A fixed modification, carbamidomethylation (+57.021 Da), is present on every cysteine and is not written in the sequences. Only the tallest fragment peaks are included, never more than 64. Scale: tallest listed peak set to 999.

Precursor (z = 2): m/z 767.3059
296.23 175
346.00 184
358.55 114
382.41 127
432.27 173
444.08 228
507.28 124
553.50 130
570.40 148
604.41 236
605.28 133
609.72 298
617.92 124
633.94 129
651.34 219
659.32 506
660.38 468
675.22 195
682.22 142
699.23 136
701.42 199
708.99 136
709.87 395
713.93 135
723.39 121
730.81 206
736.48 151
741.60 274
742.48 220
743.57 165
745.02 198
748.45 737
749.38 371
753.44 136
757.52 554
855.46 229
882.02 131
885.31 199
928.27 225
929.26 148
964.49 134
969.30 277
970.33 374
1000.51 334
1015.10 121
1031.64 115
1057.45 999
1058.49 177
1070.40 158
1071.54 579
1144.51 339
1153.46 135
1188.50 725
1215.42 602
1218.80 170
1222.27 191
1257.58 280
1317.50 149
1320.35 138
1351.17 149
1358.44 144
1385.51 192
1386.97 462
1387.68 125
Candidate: TDEMGDDAEEFFK, probability 99%
Formula: C65H92N14O27S | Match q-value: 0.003 | Protein match: Aminopeptidase M1-A (Os02g0218200, Q6Z6L4) | Position in protein: 821-833 | Protein's organism: Oryza sativa | Observed mass: 1532.597 Da | Order not fixed by the main ion series: T1-D2, D7-A8, E10-F12
Explained peaks:
y(4) 570.40
y(5) 699.23
y(7) 885.31
y(8) 1000.51
y(9) 1057.45
y(10) 1188.50
y(11) 1317.50
y(11)^2 659.32
b(3) 346.00
b(9) 964.49
b(12) 1387.68
y(5)-NH3 682.22
y(6)-NH3 753.44
y(9) iso1 1058.49

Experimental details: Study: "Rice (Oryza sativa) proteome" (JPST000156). The sample analysed here came from Oryza sativa. The digest was prepared with trypsin. MS instrument: LTQ Orbitrap. MS2 resolution: low (0.5 m/z tolerance).